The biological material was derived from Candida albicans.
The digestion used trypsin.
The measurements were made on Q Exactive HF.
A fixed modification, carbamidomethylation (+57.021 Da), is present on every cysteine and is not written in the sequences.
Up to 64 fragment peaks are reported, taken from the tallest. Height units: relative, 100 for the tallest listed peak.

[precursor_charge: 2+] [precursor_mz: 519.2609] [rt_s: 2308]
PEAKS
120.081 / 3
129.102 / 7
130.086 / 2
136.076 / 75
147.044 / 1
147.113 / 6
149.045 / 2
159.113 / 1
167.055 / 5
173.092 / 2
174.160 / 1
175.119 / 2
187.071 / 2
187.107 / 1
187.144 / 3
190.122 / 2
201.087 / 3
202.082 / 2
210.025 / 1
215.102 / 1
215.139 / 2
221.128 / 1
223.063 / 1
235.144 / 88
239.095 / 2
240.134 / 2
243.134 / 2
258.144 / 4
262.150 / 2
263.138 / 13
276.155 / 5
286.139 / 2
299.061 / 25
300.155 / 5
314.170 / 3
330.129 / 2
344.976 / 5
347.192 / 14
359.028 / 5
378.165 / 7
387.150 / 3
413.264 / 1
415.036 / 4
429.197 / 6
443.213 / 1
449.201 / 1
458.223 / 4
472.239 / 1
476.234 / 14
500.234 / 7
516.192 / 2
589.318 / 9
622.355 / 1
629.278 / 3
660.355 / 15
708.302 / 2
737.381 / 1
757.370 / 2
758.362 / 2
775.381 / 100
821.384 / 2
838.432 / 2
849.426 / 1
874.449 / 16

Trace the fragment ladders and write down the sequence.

Precursor: m/z 519.2609; charge: 2+; neutral mass: 1036.507 Da.

The y ladder begins at 19.018 (water plus a proton) and is read from the C-terminus:
y1 147.113: +128.095 = K
y2 276.155: +129.042 = E
y3 347.192: +71.037 = A
y4 476.234: +129.042 = E
y5 589.318: +113.084 = L/I
y6 660.355: +71.037 = A
y7 775.381: +115.026 = D
y8 874.449: +99.068 = V
Gap between the last y ion and the whole peptide (MH+): 163.07 = Y

The b ions, taken from the N-terminus, build up from a proton (1.007):
b2 263.138: +262.131 = a gap (could be V + Y, in either order)
b3 378.165: +115.027 = D
b4 449.201: +71.036 = A

Match = YVDAIEAEK, mass (calc.) = 1036.508 Da. The mass differences alone cannot distinguish L from I.

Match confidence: 99%
Peak assignments: 129.10 y1-H2O | 130.09 y1-NH3 | 136.08 imm(Y) | 147.11 y1 | 173.09 int EA-CO | 187.07 int DA | 187.11 int VD-CO | 201.09 int EA | 215.10 int VD | 215.14 int IE-CO | 235.14 a2 | 243.13 int IE | 258.14 y2-H2O | 263.14 b2 | 276.16 y2 | 286.14 int VDA | 300.16 int DAI | 314.17 int AIE | 330.13 int EAE | 347.19 y3 | 378.17 b3 | 429.20 int DAIE | 443.21 int IEAE | 449.20 b4 | 458.22 y4-H2O | 476.23 y4 | 589.32 y5 | 660.36 y6 | 757.37 y7-H2O | 758.36 y7-NH3 | 775.38 y7 | 874.45 y8